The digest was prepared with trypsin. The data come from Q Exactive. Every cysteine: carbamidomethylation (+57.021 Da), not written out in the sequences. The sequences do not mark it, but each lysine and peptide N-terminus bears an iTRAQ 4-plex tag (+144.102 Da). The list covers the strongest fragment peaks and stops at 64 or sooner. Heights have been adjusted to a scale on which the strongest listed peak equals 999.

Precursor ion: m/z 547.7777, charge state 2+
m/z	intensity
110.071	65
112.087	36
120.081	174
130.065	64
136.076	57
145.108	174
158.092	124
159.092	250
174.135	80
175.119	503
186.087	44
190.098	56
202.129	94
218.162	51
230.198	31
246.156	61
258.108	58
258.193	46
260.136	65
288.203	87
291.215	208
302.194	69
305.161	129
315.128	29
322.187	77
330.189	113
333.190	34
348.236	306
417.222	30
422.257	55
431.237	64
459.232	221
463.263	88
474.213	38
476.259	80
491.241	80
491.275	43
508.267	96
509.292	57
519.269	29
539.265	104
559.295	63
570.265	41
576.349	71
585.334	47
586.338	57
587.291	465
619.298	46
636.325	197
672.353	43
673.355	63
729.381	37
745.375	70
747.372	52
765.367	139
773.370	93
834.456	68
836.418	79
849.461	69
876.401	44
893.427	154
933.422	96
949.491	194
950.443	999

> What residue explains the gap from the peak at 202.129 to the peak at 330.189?
The two peaks differ by 128.060; this matches glutamine (Q), residue mass 128.059.

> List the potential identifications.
{"GQEQWFR": "99%"}

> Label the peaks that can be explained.
175.119 = y(1), 322.187 = y(2), 508.267 = y(3), 636.325 = y(4), 765.367 = y(5), 893.427 = y(6), 202.129 = b(1), 330.189 = b(2), 459.232 = b(3), 587.291 = b(4), 773.370 = b(5), 158.092 = y(1)-17, 305.161 = y(2)-17, 491.241 = y(3)-17, 619.298 = y(4)-17, 876.401 = y(6)-17, 570.265 = b(4)-17, 174.135 = a(1), 302.194 = a(2), 431.237 = a(3), 559.295 = a(4), 745.375 = a(5), 539.265 = precursor-17(2+), 258.108 = internal QE, 112.087 = immonium R-17, 120.081 = immonium F, 159.092 = immonium W, 145.108 = whole tag

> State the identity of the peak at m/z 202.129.
The peak at m/z 202.129 belongs to b(1), i.e. the first residue (G), charge 1+.

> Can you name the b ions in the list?
b1, b2, b3, b4 and b5.

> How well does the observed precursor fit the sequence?
Expected m/z 547.7786; deviation -1.7 ppm.

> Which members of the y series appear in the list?
y1, y2, y3, y4, y5 and y6.